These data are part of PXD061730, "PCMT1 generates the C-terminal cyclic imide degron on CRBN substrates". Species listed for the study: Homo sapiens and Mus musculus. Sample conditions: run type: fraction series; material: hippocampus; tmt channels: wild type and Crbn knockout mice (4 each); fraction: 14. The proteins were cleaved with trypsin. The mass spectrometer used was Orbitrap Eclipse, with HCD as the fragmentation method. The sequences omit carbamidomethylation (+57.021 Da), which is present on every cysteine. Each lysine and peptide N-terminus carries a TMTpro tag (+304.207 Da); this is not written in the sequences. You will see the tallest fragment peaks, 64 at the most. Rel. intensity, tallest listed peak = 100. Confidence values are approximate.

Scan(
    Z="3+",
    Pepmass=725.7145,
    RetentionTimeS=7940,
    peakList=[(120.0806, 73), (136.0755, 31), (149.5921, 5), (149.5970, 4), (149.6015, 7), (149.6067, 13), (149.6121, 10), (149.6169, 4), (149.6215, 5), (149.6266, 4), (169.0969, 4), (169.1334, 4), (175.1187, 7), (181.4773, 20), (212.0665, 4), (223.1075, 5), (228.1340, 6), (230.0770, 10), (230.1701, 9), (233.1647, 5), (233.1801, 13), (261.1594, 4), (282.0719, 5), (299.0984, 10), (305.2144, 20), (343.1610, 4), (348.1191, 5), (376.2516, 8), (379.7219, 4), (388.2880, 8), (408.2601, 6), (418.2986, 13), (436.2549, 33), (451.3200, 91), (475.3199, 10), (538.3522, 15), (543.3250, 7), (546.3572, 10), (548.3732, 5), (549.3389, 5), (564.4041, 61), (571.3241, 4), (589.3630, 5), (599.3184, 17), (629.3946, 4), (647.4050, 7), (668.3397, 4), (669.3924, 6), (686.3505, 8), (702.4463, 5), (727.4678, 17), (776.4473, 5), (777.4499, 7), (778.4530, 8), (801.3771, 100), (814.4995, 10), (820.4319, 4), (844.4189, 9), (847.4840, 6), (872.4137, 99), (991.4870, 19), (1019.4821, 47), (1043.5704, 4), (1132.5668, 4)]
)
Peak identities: 451.32 [y1], 564.40 [y2], 727.47 [y3], 814.50 [y4], 1043.57 [y6], 436.25 [b1], 599.32 [b2], 686.35 [b3], 801.38 [b4], 872.41 [b5], 1019.48 [b6], 1132.57 [b7], 668.34 [b3-H2O], 408.26 [a1], 571.32 [a2], 844.42 [a5], 991.49 [a6], 228.13 [internal LN], 230.08 [internal ND], 233.16 [internal FL-CO], 261.16 [internal FL], 343.16 [internal LND], 120.08 [imm. F], 136.08 [imm. Y], 305.21 [cleaved tag]
Peptide call: MYSDAFLNDSYLK
Est. probability: 99%
Other candidates: nothing close
Chemical formula: C87[13C]14H153N17[15N]4O29S
Explained intensity: 71%
Bonds covered: 11 of 12
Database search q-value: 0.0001
Order not shown by the fragments: N8-D9